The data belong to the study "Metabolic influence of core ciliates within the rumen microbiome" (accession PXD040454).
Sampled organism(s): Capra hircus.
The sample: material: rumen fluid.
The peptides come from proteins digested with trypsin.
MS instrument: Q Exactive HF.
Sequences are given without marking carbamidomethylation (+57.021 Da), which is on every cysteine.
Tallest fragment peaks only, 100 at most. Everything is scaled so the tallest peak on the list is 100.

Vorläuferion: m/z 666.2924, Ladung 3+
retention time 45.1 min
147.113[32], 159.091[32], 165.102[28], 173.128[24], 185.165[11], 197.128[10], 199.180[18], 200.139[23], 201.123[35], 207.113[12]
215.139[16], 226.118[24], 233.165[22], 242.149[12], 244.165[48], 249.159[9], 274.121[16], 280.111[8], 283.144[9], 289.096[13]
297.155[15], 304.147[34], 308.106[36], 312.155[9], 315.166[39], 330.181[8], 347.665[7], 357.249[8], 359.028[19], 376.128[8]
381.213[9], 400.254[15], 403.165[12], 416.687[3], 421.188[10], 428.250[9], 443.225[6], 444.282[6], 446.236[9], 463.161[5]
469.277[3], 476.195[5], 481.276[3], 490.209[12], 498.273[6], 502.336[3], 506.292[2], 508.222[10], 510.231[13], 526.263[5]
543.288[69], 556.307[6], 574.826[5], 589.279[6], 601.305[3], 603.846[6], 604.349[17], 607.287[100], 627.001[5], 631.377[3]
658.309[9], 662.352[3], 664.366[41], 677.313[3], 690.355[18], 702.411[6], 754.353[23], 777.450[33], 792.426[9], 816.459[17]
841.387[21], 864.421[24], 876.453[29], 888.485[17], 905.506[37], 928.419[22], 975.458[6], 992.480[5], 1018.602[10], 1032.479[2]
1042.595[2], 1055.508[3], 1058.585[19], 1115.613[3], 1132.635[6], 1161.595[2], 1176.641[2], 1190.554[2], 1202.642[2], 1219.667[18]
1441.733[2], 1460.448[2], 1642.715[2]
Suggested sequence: FCLSVSSCQSSFPSTM[Oxidation]R
Match confidence: 0.99
Theoretical neutral mass: 1995.8489 Da
Error: +3.3 ppm
Matched intensity: 32%
Bond coverage: 9 of 16
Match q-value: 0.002
Precursor neutral mass: 1995.855 Da
Order not shown by the fragments: F1-C2, S6-Q9, S14-R17
Interpreted peaks: 280.111 (a2); 304.147 (y5++); 308.106 (b2); 376.128 (int(SCQ)); 421.188 (b3); 446.236 (y4-CH4SO); 463.161 (int(SSCQ)); 490.209 (b4-H2O); 508.222 (b4); 510.231 (y4); 543.288 (y5-CH4SO); 589.279 (b5-H2O); 607.287 (b5); 690.355 (y6-CH4SO); 754.353 (y6); 841.387 (y7); 864.421 (y8-CH4SO); 928.419 (y8); 992.480 (y9-CH4SO)